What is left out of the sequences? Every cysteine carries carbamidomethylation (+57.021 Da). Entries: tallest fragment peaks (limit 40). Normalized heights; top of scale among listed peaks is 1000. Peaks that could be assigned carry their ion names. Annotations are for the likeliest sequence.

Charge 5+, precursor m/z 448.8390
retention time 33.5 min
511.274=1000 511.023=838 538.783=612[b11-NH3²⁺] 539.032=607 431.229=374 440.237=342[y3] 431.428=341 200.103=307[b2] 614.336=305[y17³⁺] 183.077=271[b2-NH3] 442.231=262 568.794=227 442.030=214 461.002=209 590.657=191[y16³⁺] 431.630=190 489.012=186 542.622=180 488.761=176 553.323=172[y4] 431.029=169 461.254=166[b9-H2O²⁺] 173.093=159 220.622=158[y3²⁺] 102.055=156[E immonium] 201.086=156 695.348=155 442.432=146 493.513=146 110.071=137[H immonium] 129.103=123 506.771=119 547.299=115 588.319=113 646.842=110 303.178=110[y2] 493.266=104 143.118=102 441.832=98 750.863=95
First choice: AQAEASKRPPGHGATEVLHQR, 0.90
PTMs: none
Theoretical neutral mass: 2239.1570 Da
Intensity explained: 30%
Cleavages seen: 6 of 20
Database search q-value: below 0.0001
Measured neutral mass: 2239.159 Da
Order taken from the database: A1-Q2, A3-E4, S6-V17, Q20-R21

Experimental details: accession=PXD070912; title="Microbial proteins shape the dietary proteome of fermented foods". Conditions of this sample: material: tempeh; extract: SDS lysate, S-Trap tryptic peptides. The proteins had been digested by trypsin. MS instrument: Orbitrap Exploris 480 | fragmentation: HCD.